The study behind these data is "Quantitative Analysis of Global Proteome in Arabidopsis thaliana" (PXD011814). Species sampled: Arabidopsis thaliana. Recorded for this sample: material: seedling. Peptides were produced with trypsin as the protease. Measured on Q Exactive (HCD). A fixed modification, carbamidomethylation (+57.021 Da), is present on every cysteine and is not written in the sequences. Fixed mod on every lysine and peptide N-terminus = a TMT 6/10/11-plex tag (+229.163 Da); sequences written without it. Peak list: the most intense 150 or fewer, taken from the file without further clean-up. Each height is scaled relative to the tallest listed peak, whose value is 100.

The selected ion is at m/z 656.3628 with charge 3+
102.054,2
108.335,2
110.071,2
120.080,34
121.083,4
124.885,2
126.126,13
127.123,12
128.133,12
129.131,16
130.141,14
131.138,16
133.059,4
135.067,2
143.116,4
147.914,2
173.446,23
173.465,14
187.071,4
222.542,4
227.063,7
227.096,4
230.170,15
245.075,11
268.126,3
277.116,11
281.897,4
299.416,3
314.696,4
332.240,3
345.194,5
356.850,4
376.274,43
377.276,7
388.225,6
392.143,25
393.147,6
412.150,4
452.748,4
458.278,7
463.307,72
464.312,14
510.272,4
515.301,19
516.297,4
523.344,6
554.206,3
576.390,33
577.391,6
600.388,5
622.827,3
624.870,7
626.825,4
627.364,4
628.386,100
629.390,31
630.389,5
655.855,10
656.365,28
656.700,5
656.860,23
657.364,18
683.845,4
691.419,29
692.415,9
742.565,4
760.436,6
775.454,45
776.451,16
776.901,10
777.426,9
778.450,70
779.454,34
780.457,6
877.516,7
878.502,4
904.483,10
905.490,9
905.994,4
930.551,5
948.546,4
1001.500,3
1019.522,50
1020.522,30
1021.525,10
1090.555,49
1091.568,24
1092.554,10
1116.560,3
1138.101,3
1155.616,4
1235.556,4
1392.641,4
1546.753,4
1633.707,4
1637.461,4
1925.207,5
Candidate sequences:
1. DLGLFEDAVSDLSK | almost certain
Modified residues: only the fixed ones | Molecular formula: C82[13C]8H145N17[15N]2O29 | Calculated monoisotopic mass: 1966.0665 Da | Mass error: +0.1 ppm | Intensity explained: 75% | Stretches of unproven order: E6-D7
Peak assignments:
102.054 → E immonium
120.080 → F immonium
121.083 → F immonium+i
126.126 → reporter ion
127.123 → reporter ion
128.133 → reporter ion
129.131 → reporter ion
130.141 → reporter ion
131.138 → reporter ion
187.071 → int(DA)
227.063 → int(ED-H2O)
230.170 → whole tag
245.075 → int(ED)
277.116 → int(FE)
345.194 → b(1)
376.274 → y(1)
377.276 → y(1)+i
392.143 → int(FED)
393.147 → int(FED)+i
458.278 → b(2)
463.307 → y(2)
464.312 → y(2)+i
515.301 → b(3)
576.390 → y(3)
577.391 → y(3)+i
600.388 → a(4)
628.386 → b(4)
629.390 → b(4)+i
630.389 → b(4)+2i
656.365 → prec^3
656.700 → prec^3+i
691.419 → y(4)
760.436 → y(5)-H2O
775.454 → b(5)
776.451 → b(5)+i
778.450 → y(5)
779.454 → y(5)+i
780.457 → y(5)+2i
877.516 → y(6)
930.551 → y(7)-H2O
948.546 → y(7)
1001.500 → b(7)-H2O
1019.522 → b(7)
1020.522 → b(7)+i
1021.525 → b(7)+2i
1090.555 → b(8)